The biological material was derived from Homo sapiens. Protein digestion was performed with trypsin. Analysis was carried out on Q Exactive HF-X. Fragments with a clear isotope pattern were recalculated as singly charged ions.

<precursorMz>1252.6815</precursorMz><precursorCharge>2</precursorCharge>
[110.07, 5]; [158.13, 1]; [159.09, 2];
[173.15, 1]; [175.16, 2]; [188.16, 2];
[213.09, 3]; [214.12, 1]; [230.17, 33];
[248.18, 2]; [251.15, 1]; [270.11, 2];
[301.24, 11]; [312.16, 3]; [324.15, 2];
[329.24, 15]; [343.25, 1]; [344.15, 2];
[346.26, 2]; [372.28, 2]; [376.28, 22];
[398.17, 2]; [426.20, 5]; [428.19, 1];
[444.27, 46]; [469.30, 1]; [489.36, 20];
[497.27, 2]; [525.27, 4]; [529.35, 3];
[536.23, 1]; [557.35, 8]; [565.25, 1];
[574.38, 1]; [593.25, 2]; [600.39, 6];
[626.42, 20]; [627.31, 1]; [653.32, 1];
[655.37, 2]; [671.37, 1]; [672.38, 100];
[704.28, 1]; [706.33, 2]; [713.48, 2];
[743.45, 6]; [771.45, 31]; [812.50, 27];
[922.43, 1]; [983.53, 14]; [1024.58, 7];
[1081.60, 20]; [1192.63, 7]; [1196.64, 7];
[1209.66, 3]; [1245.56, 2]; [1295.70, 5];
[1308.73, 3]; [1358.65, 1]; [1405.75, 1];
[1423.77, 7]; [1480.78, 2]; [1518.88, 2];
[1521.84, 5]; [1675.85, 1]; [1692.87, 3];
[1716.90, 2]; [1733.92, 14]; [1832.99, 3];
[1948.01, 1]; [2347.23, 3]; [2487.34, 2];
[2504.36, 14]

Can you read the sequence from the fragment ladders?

In neutral form, the 2+ precursor at m/z 1252.6815 has a mass of 2503.348 Da.

The y ladder begins at 19.018 (water plus a proton) and is read from the C-terminus:
y1 376.28: +357.26 = K(+229.16)
y2 489.36: +113.08 = L/I
y3 626.42: +137.06 = H
y4 812.50: +186.08 = W
y6 1024.58: +212.08 = a gap (could be D + P, in either order)
y7 1081.60: +57.02 = G
y8 1209.66: +128.06 = Q
y9 1308.73: +99.07 = V
y11 1521.84: +213.11 = a gap (could be G + R, or N + V, in either order)
y13 1733.92: +212.08 = a gap (could be D + P, in either order)
y14 1832.99: +99.07 = V
y15 1948.01: +115.02 = D
MH+ exceeds the last y ion by 556.35, corresponding to residues not identified by this step

b ladder, starting at 1.007 for a proton, read from the N-terminus:
b1 329.24: +328.23 = V with the terminal +229.16
b2 444.27: +115.03 = D
b3 557.35: +113.08 = L/I
b4 672.38: +115.03 = D
b5 771.45: +99.07 = V
b7 983.53: +212.08 = a gap (could be D + P, in either order)
b9 1196.64: +213.11 = a gap (could be G + R, or N + V, in either order)
b10 1295.70: +99.06 = V
b11 1423.77: +128.07 = Q
b12 1480.78: +57.01 = G
b14 1692.87: +212.09 = a gap (could be D + P, in either order)

Together the steps give (+229.16)-VDLDV[212.08 Da][213.11 Da]VQG[212.09 Da]WHLK(+229.16), with each open stretch written as its mass. Each L may be isoleucine.

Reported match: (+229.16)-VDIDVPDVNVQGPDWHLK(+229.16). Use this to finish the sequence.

PD accounts for the 212.08 gap (calc. 212.080).
VN accounts for the 213.11 gap (calc. 213.111).
PD accounts for the 212.09 gap (calc. 212.080).
The peptide's calculated mass is 2503.348 Da.

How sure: 99%
Labelled peaks:
110.07  Imm-H
159.09  Imm-W
213.09  int. PD
214.12  int. VN
230.17  tag ion
251.15  int. HL
270.11  int. GPD
301.24  a1
312.16  int. DVP
324.15  int. WH
329.24  b1
344.15  int. DID
376.28  y1
398.17  int. QGPD
426.20  int. PDVN
444.27  b2
489.36  y2
525.27  int. PDVNV
529.35  a3
536.23  int. PDWH
557.35  b3
626.42  y3
653.32  int. PDVNVQ
672.38  b4
743.45  a5
771.45  b5
812.50  y4
983.53  b7
1024.58  y6
1081.60  y7
1192.63  y8-NH3
1196.64  b9
1209.66  y8
1295.70  b10
1308.73  y9
1405.75  b11-H2O
1423.77  b11
1480.78  b12
1521.84  y11
1675.85  b14-NH3
1692.87  b14
1716.90  y13-NH3
1733.92  y13
1832.99  y14
1948.01  y15
2504.36  precursor